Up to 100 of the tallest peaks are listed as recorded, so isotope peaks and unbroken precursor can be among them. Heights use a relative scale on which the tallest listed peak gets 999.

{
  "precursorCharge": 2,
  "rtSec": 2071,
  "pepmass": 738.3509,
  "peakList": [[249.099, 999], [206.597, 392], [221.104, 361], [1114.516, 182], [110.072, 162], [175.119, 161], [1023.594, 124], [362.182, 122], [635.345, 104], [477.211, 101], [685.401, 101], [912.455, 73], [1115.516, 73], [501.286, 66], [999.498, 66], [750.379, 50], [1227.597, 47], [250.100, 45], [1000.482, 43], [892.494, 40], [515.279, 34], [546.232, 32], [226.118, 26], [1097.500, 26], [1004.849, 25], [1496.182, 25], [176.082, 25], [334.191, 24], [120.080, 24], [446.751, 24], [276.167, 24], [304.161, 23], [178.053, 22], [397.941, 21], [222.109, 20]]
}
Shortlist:
* [Gln->pyro-Glu]-QHLDSYNAFIER (99%)
Modified residues: cyclisation to pyroglutamate on the N-terminus; Chemical formula: C66H94N18O21; Calculated mass: 1474.6841 Da; Backbone bonds with an ion: 7 of 11; From protein: DNA-directed RNA polymerase subunit beta (PF1564, Q8U0M3); Order not fixed by the main ion series: Q1-H2, Y6-N7, A8-I10
Peaks accounted for: y1 175.12 | y2 304.16 | y5 635.35 | y7 912.46 | y8 999.50 | y9 1114.52 | y10 1227.60 | b2 249.10 | b3 362.18 | b4 477.21 | y9-NH3 1097.50 | b5-H2O 546.23 | a2 221.10 | a3 334.19 | Imm-H 110.07 | Imm-F 120.08 | a2 13C 222.11 | b2 13C 250.10 | y9 13C 1115.52

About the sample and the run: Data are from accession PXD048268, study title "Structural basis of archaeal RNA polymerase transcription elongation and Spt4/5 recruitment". The material is from Pyrococcus furiosus. Experimental condition: material: His-tag affinity eluate from cell lysate; genotype: His-tagged rpoD (RNA polymerase subunit D); treatment: pulldown bait: His-tagged RNA polymerase; time: 12 hours growth; medium: half-strength SME with yeast extract, peptone, pyruvate; setting: 95 °C, anaerobic. The peptides result from digestion with trypsin. Instrument used: Q Exactive HF.